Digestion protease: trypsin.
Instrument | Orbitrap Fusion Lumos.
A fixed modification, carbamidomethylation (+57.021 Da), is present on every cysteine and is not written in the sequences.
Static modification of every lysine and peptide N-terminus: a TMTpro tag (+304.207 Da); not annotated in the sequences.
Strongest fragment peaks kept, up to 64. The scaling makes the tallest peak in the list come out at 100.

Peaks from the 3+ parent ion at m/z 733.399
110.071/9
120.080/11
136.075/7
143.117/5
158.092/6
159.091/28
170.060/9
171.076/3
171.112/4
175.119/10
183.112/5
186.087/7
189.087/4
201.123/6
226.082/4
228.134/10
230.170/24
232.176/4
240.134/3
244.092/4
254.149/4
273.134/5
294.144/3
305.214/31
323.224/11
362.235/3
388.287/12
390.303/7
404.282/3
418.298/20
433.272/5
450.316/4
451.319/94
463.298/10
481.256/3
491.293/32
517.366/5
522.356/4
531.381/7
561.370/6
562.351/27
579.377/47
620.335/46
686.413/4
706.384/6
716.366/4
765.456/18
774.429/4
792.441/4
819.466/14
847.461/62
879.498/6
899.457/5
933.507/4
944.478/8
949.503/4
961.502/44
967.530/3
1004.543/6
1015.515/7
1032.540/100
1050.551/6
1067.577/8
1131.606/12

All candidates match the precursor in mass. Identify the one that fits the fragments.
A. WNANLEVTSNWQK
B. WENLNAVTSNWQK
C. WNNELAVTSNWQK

(B)

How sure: high
Fragment annotation: 451.319 (y1+), 579.377 (y2+), 765.456 (y3+), 879.498 (y4+), 1067.577 (y6+), 491.293 (b1+), 620.335 (b2+), 847.461 (b4+), 961.502 (b5+), 1032.540 (b6+), 1131.606 (b7+), 561.370 (y2-H2O+), 562.351 (y2-NH3+), 949.503 (y5-NH3+), 1050.551 (y6-NH3+), 716.366 (b3-H2O+), 944.478 (b5-NH3+), 1015.515 (b6-NH3+), 463.298 (a1+), 706.384 (a3+), 819.466 (a4+), 933.507 (a5+), 1004.543 (a6+), 143.117 (int. AV-CO), 158.092 (int. NA-CO), 171.076 (int. TS-H2O), 171.112 (int. AV), 183.112 (int. VT-H2O), 186.087 (int. NA), 189.087 (int. TS), 201.123 (int. VT), 226.082 (int. EN-H2O), 228.134 (int. NL), 244.092 (int. EN), 159.091 (Imm-W), 305.214 (cleaved tag)